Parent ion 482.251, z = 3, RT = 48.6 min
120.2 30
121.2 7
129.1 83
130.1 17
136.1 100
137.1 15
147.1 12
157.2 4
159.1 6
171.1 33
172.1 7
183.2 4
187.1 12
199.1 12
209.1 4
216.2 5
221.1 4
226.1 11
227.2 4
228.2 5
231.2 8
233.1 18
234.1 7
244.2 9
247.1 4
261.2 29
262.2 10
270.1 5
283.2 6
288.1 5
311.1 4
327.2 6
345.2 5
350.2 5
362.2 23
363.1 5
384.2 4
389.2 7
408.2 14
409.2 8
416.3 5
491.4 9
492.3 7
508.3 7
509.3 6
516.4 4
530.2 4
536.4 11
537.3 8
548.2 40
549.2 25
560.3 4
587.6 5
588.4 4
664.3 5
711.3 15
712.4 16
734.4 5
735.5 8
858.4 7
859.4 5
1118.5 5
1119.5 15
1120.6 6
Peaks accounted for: 136.1 -> imm(Y), 129.1 -> y1-H2O, 548.2 -> y5, 171.1 -> a2, 120.2 -> imm(F), 261.2 -> y2, 362.2 -> y3, 711.3 -> y6, 199.1 -> b2, 147.1 -> y1, 244.2 -> y2-NH3, 491.4 -> y4, 858.4 -> y7, 327.2 -> b3, 859.4 -> y7 isotope, 345.2 -> y3-NH3, 1118.5 -> y9, 363.1 -> y3 isotope, 734.4 -> b6, 530.2 -> y5-H2O
Putative peptide: VVKPYFYGETNK, high, 99%
Monoisotopic mass: 1443.7398 Da | Explained intensity: 56% | Cleavages seen: 9 of 11 | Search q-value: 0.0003 | Protein's organism: Prymnesium parvum | Order taken from the database: P4-Y5

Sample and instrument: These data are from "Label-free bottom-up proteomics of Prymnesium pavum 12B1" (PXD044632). The specimen is from Prymnesium parvum. Experimental condition: strain: 12B1; material: lyophilized cell pellet; extract: tryptic peptides (urea/SDS lysate). The digest was prepared with trypsin. Tandem mass spectra were obtained on Orbitrap Fusion by means of HCD fragmentation. MS2 resolution: low (0.5 m/z tolerance).